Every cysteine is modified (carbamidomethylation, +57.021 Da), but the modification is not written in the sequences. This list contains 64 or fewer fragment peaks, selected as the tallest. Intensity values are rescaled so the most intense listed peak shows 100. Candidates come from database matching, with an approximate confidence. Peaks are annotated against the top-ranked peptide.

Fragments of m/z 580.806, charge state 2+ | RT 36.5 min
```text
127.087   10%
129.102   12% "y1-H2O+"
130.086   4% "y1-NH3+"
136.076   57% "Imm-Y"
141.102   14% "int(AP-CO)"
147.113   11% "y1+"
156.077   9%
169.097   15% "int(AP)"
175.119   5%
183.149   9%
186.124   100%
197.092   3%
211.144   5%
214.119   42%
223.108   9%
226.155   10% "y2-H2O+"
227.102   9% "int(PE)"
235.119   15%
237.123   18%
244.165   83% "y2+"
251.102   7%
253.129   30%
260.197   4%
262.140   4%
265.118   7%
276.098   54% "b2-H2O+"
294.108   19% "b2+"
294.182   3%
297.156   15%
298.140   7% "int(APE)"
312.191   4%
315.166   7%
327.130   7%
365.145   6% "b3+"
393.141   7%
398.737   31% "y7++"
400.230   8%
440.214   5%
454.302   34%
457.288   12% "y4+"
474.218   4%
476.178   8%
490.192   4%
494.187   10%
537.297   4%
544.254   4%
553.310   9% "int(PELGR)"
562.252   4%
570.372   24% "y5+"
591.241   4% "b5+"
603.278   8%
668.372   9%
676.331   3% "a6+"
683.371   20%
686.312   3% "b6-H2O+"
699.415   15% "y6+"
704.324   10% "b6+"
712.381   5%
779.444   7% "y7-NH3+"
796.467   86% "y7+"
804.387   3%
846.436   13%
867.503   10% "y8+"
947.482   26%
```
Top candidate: [+43.0058]-SYAPELGRPK, 99%
Matched intensity: 51%
Protein's organism: Homo sapiens
Order not fixed by the main ion series: S1-Y2, G7-R8

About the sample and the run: This sample is of Homo sapiens origin. Conditions of this sample: clinical group: histologically normal; time: adult; material: monocytes; extract: basic reversed-phase peptide fractionation; method: basic reversed-phase fractionation, LTQ Orbitrap Elite; fraction: 22. Digested with trypsin. Fragmented by HCD.